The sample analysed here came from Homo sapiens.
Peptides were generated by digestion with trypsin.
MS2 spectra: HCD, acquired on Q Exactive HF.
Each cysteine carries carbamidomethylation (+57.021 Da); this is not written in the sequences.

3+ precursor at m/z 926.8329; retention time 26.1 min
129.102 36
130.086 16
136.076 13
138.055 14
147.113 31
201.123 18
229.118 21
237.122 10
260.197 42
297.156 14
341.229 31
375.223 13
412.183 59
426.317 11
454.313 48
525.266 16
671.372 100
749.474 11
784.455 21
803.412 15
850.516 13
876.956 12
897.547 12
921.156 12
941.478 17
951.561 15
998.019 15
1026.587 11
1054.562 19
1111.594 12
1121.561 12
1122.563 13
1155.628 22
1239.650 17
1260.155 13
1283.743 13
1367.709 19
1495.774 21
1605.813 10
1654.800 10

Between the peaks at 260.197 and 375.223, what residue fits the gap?
Gap: 115.026 | Match: aspartate (D) | Residue mass: 115.027

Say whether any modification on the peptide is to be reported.
Nope.

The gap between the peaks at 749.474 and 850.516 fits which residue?
Observed difference: 101.042. Matching residue: threonine (T). Residue mass: 101.048.

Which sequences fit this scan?
ALRLPPTTTCQQQKEELLPAQDIK
How sure: 99%
Also possible: nothing close

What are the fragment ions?
- 147.113: y1
- 260.197: y2
- 375.223: y3
- 671.372: y6
- 784.455: y7
- 897.547: y8
- 1026.587: y9
- 1155.628: y10
- 341.229: b3
- 454.313: b4
- 749.474: b7
- 850.516: b8
- 951.561: b9
- 1111.594: b10
- 1239.650: b11
- 1367.709: b12
- 1495.774: b13
- 876.956: b15++
- 941.478: b16++
- 998.019: b17++
- 1054.562: b18++
- 1260.155: b22++
- 129.102: y1-H2O
- 130.086: y1-NH3
- 426.317: a4
- 921.156: p-NH3+++
- 201.123: internal DI-CO
- 229.118: internal DI
- 297.156: internal PAQ
- 412.183: internal PAQD
- 525.266: internal PAQDI

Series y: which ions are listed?
y1, y2, y3, y6, y7, y8, y9 and y10.